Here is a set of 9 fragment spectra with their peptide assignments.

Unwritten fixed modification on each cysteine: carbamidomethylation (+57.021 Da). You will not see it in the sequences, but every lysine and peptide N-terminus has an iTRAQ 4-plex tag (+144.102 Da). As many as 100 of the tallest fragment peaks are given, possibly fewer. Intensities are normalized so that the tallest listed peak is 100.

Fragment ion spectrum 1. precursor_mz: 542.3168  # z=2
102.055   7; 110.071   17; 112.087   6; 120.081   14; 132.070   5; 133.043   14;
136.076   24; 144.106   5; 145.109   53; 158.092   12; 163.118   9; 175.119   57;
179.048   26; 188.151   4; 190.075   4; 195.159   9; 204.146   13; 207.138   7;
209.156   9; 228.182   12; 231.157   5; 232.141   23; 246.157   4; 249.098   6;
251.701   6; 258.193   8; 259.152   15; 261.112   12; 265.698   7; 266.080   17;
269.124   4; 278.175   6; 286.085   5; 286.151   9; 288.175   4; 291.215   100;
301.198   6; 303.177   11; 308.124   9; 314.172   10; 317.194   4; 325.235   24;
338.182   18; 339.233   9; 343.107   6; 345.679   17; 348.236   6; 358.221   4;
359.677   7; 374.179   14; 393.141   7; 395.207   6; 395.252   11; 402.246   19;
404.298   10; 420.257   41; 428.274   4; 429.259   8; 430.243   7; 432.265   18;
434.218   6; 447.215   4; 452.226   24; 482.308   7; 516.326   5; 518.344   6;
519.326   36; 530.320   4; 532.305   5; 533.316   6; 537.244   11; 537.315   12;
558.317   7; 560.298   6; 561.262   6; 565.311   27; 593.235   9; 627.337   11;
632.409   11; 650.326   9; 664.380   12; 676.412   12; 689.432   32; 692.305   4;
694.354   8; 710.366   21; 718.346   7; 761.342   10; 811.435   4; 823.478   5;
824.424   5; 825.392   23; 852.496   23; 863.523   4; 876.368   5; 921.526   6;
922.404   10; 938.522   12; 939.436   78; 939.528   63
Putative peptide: SYGLVEK
Chance of being right: 99%
Elemental formula: C44[13C]6H82N10[15N]2O14
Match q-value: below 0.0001
Protein match: Coiled-coil domain containing 7B (Ccdc7b, E9Q9Y3)
Location: 170-176
Precursor neutral mass: 1082.619 Da
Fragment matches: 102.055 immonium E, 136.076 immonium Y, 145.109 intact tag, 204.146 a1, 232.141 b1, 291.215 y1, 395.207 b2, 402.246 y2-18, 420.257 y2, 434.218 b3-18, 452.226 b3, 519.326 y3, 533.316 precursor-18^2, 537.315 a4, 565.311 b4, 632.409 y4, 664.380 b5, 689.432 y5, 852.496 y6

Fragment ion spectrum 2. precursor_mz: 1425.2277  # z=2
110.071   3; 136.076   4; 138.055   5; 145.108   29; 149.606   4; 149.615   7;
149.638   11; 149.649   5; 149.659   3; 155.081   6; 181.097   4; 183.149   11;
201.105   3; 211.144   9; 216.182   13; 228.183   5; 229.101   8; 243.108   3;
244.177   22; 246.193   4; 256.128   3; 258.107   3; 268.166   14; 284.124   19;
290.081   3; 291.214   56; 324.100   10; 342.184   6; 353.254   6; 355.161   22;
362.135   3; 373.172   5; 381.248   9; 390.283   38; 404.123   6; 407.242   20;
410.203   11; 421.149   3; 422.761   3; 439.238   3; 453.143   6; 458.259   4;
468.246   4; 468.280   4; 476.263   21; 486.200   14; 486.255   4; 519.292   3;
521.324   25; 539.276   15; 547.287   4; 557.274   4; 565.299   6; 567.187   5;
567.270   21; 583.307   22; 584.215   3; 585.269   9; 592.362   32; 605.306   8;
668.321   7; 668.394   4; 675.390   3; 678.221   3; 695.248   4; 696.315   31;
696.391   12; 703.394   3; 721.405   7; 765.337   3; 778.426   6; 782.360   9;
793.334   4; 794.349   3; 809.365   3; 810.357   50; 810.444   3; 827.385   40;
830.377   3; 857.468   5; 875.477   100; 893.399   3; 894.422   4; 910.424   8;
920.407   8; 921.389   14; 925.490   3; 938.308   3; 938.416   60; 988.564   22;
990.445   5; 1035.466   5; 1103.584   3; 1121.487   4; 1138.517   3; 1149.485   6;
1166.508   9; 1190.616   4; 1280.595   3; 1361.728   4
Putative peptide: VYCENQPMLPIGLSDIPGEAMVK
Chance of being right: 99%
Elemental formula: C120[13C]6H205N29[15N]2O37S3
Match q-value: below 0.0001
Precursor neutral mass: 2848.441 Da
Fragment matches: 136.076 immonium Y, 145.108 intact tag, 155.081 internal-PG, 183.149 internal-LP-28, 201.105 internal-PM-28, 211.144 internal-LP, 216.182 a1, 229.101 internal-PM, 243.108 internal-NQ, 244.177 b1, 258.107 internal-GEA, 268.166 internal-PIG, 284.124 internal-PGE, 290.081 internal-CE, 291.214 y1, 324.100 internal-YC, 342.184 internal-PML, 355.161 internal-PGEA, 373.172 internal-GLSD, 381.248 internal-LPIG, 390.283 y2, 404.123 internal-CEN, 407.242 b2, 439.238 internal-PMLP, 453.143 internal-YCE, 468.280 internal-PIGLS, 486.200 internal-PGEAM, 521.324 y3, 539.276 a3, 567.187 internal-YCEN, 567.270 b3, 583.307 internal-PIGLSD, 585.269 internal-PGEAMV, 592.362 y4, 668.321 a4, 696.315 b4, 703.394 y5-18, 721.405 y5, 778.426 y6, 782.360 a5, 793.334 b5-17, 810.357 b5, 857.468 y7-18, 875.477 y7, 910.424 a6, 920.407 b6-18, 921.389 b6-17, 938.416 b6, 988.564 y8, 1035.466 b7, 1103.584 y9, 1138.517 a8, 1149.485 b8-17, 1166.508 b8, 1190.616 y10

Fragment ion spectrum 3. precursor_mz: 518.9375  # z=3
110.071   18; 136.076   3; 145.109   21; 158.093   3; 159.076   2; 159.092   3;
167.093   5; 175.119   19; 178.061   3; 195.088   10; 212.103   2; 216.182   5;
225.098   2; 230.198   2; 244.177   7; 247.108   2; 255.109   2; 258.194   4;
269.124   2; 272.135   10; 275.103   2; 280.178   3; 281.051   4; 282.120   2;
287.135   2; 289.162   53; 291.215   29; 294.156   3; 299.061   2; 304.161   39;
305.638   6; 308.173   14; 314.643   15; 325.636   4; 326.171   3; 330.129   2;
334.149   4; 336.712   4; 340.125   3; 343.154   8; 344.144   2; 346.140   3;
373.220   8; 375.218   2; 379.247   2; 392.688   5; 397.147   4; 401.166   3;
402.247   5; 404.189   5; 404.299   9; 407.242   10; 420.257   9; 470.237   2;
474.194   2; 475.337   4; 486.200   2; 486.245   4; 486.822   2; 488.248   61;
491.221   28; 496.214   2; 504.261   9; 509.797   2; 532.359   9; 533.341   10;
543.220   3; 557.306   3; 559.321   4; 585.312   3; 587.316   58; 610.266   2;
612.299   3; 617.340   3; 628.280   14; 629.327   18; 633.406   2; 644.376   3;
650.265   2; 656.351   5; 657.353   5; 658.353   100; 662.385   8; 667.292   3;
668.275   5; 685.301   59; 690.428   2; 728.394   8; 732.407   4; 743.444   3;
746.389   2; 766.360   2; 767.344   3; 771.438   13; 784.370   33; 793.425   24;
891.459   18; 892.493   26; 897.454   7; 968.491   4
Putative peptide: IDDVAIVGHSDNR
Chance of being right: 99%
Elemental formula: C62[13C]3H107N20[15N]O23
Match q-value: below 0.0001
Protein match: Profilin-3 (Pfn3, Q9DAD6)
Location: 17-29
Precursor neutral mass: 1553.791 Da
Fragment matches: 110.071 immonium H, 145.109 intact tag, 158.093 y1-17, 167.093 internal-GH-28, 175.119 y1, 195.088 internal-GH, 225.098 internal-HS, 230.198 a1, 258.194 b1, 272.135 y2-17, 282.120 internal-GHS, 289.162 y2, 294.156 internal-VGH, 305.638 y5-18^2, 314.643 y5^2, 330.129 internal-DDV, 334.149 y6-18^2, 340.125 internal-HSD, 343.154 y6^2, 373.220 b2, 392.688 y7^2, 397.147 internal-GHSD, 401.166 internal-DDVA, 404.189 y3, 407.242 internal-IVGH, 470.237 b3-18, 474.194 y4-17, 488.248 b3, 491.221 y4, 559.321 a4, 587.316 b4, 610.266 y5-18, 628.280 y5, 658.353 b5, 667.292 y6-18, 668.275 y6-17, 685.301 y6, 743.444 a6, 766.360 y7-18, 767.344 y7-17, 771.438 b6, 784.370 y7, 897.454 y8, 968.491 y9

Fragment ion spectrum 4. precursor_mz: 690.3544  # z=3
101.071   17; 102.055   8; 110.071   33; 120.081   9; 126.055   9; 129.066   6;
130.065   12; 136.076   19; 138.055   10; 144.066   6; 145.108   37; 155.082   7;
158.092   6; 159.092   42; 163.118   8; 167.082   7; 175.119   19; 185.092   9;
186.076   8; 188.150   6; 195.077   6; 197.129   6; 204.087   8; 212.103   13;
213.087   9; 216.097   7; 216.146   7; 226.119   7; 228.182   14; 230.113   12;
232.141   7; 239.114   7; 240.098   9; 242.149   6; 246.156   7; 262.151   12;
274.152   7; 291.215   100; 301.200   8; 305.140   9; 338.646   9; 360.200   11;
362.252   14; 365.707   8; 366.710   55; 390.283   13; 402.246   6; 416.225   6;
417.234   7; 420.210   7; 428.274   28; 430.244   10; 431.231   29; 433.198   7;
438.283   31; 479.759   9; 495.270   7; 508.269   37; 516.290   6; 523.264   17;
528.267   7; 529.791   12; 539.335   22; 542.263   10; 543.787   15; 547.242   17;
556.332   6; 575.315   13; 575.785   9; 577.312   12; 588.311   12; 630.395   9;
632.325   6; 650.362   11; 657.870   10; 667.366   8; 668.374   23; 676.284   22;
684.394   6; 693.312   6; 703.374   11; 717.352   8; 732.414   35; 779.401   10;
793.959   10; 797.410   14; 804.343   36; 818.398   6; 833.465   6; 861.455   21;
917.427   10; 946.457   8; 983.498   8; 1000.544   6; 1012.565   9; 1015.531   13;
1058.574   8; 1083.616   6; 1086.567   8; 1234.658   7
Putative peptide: AEKDEPGAWEETFK
Chance of being right: 99%
Elemental formula: C85[13C]9H141N20[15N]3O29
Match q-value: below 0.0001
Protein match: Neutral alpha-glucosidase AB (Ganab, Q8BHN3)
Location: 218-231
Precursor neutral mass: 2068.041 Da
Fragment matches: 102.055 immonium E, 120.081 immonium F, 145.108 intact tag, 159.092 immonium W, 188.150 a1, 216.146 b1, 226.119 internal-PGA, 291.215 y1, 366.710 b4^2, 431.231 b5^2, 438.283 y2, 479.759 b6^2, 508.269 b7^2, 539.335 y3, 543.787 b8^2, 650.362 y4-18, 668.374 y4, 732.414 b4, 779.401 y5-18, 797.410 y5, 833.465 a5, 861.455 b5, 983.498 y6, 1015.531 b7, 1058.574 a8, 1086.567 b8

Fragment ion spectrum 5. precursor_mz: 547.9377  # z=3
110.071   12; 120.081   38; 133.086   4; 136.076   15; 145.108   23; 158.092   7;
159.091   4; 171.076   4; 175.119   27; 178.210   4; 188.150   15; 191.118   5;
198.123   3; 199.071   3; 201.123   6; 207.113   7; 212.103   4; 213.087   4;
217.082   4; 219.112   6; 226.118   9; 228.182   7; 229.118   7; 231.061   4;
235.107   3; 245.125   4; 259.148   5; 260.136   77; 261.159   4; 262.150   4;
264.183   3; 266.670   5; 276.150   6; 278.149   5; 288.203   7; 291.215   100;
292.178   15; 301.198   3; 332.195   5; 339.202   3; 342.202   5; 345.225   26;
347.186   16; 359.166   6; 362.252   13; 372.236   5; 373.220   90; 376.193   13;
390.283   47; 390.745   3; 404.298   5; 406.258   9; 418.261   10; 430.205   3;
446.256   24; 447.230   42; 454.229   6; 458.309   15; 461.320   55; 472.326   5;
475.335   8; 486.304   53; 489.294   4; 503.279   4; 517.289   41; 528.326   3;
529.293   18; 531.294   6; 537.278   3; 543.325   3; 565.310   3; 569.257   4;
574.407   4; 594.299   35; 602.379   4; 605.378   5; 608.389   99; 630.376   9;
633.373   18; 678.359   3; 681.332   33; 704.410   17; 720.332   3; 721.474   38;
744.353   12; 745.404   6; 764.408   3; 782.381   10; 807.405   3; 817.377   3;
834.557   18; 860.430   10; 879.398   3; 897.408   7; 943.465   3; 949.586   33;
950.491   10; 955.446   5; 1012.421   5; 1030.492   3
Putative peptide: FPQLDDTSFANSR
Chance of being right: 99%
Elemental formula: C69[13C]3H108N19[15N]O24
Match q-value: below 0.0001
Protein match: Fatty acid synthase (Fasn, P19096)
Location: 1705-1717
Precursor neutral mass: 1640.791 Da
Fragment matches: 120.081 immonium F, 145.108 intact tag, 158.092 y1-17, 175.119 y1, 245.125 y2-17, 262.150 y2, 264.183 a1, 292.178 b1, 339.202 internal-PQL, 359.166 y3-17, 376.193 y3, 430.205 y4-17, 447.230 y4, 454.229 internal-PQLD, 489.294 a3, 517.289 b3, 569.257 internal-PQLDD, 594.299 y5, 602.379 a4, 630.376 b4, 681.332 y6, 745.404 b5, 782.381 y7, 860.430 b6, 879.398 y8-18, 897.408 y8, 943.465 b7-18, 1012.421 y9, 1030.492 b8-18

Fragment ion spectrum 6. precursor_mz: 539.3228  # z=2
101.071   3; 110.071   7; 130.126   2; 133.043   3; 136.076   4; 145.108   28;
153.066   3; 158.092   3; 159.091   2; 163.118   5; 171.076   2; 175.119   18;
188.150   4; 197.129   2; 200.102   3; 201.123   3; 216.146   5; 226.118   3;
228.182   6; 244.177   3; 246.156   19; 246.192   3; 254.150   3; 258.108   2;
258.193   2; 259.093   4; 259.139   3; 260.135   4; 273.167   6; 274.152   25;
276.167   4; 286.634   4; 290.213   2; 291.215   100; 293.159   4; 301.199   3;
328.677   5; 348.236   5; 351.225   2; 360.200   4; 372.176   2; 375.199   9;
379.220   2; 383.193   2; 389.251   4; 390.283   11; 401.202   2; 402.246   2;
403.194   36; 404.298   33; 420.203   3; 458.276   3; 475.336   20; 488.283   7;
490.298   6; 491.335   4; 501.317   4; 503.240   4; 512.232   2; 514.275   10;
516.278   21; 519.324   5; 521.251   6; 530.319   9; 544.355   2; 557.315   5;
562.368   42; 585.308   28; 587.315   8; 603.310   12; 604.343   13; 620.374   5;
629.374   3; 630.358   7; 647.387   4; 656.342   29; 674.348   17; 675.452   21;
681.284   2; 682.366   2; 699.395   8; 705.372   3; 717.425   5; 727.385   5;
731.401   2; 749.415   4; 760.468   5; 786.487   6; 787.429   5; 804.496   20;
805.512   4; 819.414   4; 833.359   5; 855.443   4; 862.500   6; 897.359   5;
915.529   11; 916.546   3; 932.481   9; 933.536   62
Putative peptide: ALEESLK
Chance of being right: 90%
Elemental formula: C42[13C]6H84N10[15N]2O15
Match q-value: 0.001
Precursor neutral mass: 1076.631 Da
Fragment matches: 145.108 intact tag, 188.150 a1, 216.146 b1, 291.215 y1, 372.176 internal-LEE, 404.298 y2, 458.276 b3, 491.335 y3, 530.319 precursor-18^2, 587.315 b4, 620.374 y4, 656.342 b5-18, 674.348 b5, 731.401 y5-18, 749.415 y5, 787.429 b6, 862.500 y6

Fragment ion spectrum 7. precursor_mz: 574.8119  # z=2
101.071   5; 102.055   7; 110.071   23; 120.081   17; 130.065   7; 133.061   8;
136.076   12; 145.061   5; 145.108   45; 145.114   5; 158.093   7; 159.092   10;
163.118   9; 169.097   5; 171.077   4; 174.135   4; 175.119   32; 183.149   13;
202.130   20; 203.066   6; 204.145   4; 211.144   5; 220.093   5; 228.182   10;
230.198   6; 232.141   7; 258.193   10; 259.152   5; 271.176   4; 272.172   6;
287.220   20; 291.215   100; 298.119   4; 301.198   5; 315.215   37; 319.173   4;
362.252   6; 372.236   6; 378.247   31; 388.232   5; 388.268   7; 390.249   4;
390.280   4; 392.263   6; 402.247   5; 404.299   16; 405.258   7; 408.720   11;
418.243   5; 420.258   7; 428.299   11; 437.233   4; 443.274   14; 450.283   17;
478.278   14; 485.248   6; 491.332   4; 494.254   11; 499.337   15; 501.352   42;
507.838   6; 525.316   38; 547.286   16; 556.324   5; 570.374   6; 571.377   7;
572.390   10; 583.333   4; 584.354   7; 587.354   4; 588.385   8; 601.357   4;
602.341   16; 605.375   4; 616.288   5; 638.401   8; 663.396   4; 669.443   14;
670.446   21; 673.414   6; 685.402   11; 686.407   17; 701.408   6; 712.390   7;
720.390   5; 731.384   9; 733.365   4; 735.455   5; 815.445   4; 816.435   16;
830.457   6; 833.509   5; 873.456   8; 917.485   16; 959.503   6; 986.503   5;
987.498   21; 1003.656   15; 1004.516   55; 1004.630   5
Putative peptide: SSVEWQIR
Chance of being right: 90%
Elemental formula: C48[13C]3H81N14[15N]O15
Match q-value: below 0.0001
Protein match: Argininosuccinate lyase (Asl, Q91YI0)
Location: 446-453
Precursor neutral mass: 1147.609 Da
Fragment matches: 101.071 immonium Q, 102.055 immonium E, 145.108 intact tag, 158.093 y1-17, 159.092 immonium W, 175.119 y1, 204.145 a1, 232.141 b1, 271.176 y2-17, 319.173 b2, 390.249 a3, 418.243 b3, 547.286 b4, 602.341 y4, 731.384 y5, 733.365 b5, 830.457 y6, 917.485 y7

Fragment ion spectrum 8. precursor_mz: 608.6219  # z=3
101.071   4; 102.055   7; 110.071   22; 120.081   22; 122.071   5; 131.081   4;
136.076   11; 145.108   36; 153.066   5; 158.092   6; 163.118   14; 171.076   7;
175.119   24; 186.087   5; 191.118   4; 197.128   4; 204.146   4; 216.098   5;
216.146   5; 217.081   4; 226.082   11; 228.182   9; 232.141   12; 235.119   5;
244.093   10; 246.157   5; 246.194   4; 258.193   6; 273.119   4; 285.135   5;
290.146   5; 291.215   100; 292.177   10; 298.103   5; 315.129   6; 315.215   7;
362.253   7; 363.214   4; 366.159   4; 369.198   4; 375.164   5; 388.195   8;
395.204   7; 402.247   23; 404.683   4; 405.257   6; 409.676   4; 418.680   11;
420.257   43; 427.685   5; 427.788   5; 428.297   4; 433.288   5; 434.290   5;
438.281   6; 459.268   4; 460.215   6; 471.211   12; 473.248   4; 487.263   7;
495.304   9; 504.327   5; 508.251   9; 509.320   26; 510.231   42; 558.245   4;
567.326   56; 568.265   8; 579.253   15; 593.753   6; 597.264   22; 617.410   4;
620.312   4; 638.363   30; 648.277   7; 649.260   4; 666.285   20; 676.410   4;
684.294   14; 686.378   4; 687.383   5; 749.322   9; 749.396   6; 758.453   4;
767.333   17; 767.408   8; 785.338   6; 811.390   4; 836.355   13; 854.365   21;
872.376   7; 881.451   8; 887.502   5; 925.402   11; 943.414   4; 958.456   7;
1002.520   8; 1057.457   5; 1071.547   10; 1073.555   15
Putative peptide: SYDSSTSANEAFEK
Chance of being right: 99%
Elemental formula: C72[13C]6H118N18[15N]2O30
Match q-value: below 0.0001
Protein match: Coiled-coil domain-containing protein 136 (Ccdc136, Q3TVA9)
Location: 785-798
Precursor neutral mass: 1822.844 Da
Fragment matches: 102.055 immonium E, 120.081 immonium F, 136.076 immonium Y, 145.108 intact tag, 158.092 internal-AN-28, 186.087 internal-AN, 204.146 a1, 216.098 internal-NE-28, 226.082 internal-NE-18, 232.141 b1, 244.093 internal-NE, 273.119 internal-SAN, 291.215 y1, 315.129 internal-ANE, 395.204 b2, 402.247 y2-18, 420.257 y2, 510.231 b3, 567.326 y3, 579.253 b4-18, 597.264 b4, 638.363 y4, 666.285 b5-18, 684.294 b5, 749.396 y5-18, 767.333 b6-18, 767.408 y5, 785.338 b6, 854.365 b7-18, 872.376 b7, 881.451 y6, 925.402 b8-18, 943.414 b8, 1057.457 b9

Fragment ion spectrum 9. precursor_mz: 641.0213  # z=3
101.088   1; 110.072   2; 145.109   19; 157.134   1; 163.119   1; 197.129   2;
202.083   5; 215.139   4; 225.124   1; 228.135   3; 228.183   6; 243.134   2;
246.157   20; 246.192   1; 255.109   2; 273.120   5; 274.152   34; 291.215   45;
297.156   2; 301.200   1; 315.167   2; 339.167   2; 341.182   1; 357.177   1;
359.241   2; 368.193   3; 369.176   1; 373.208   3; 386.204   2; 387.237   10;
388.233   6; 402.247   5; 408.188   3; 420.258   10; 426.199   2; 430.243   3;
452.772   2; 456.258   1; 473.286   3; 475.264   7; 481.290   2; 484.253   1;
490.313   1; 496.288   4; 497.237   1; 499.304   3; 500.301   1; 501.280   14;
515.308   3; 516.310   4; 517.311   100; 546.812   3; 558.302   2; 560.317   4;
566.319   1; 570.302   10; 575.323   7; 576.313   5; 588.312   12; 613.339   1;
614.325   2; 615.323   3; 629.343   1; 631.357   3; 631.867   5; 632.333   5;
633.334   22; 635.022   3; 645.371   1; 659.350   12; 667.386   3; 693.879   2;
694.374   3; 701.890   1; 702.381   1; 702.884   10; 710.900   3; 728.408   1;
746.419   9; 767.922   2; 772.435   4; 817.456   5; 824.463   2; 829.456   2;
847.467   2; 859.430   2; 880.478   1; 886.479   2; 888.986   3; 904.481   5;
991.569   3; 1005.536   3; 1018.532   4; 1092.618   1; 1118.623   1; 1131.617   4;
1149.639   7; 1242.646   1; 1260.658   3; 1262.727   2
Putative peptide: ELNSAIGTSKDPEK
Chance of being right: 99%
Elemental formula: C74[13C]9H141N20[15N]3O28
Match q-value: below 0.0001
Protein match: L-lactate dehydrogenase (Ldhal6b, Q8BVP2)
Location: 263-276
Precursor neutral mass: 1920.042 Da
Fragment matches: 145.109 intact tag, 202.083 internal-NS, 228.135 internal-LN, 246.157 a1, 255.109 internal-NSA-18, 273.120 internal-NSA, 274.152 b1, 291.215 y1, 297.156 internal-LNS-18, 315.167 internal-LNS, 359.241 a2, 386.204 internal-LNSA, 387.237 b2, 388.233 internal-KD, 402.247 y2-18, 420.258 y2, 452.772 y5^2, 473.286 a3, 475.264 internal-SKD, 484.253 b3-17, 496.288 y6^2, 499.304 y3-18, 501.280 b3, 517.311 y3, 546.812 y7^2, 560.317 a4, 566.319 y8-18^2, 570.302 b4-18, 575.323 y8^2, 576.313 internal-TSKD, 588.312 b4, 614.325 y4-18, 631.357 a5, 631.867 y9^2, 632.333 y4, 635.022 precursor-18^3, 645.371 b10^2, 659.350 b5, 667.386 y10^2, 693.879 b11-18^2, 694.374 b11-17^2, 701.890 y11-18^2, 702.381 y11-17^2, 702.884 b11^2, 710.900 y11^2, 767.922 y12^2, 772.435 b6, 824.463 y13^2, 829.456 b7, 991.569 y6, 1092.618 y7, 1149.639 y8, 1262.727 y9

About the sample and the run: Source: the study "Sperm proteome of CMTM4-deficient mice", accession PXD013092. The sample material stems from Mus musculus. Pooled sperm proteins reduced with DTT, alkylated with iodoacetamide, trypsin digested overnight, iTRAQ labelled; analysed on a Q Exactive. Experimental condition: material: sperm; itraq mix: Cmtm4 knockout and wild type. The digesting enzyme was trypsin. Source instrument: Q Exactive.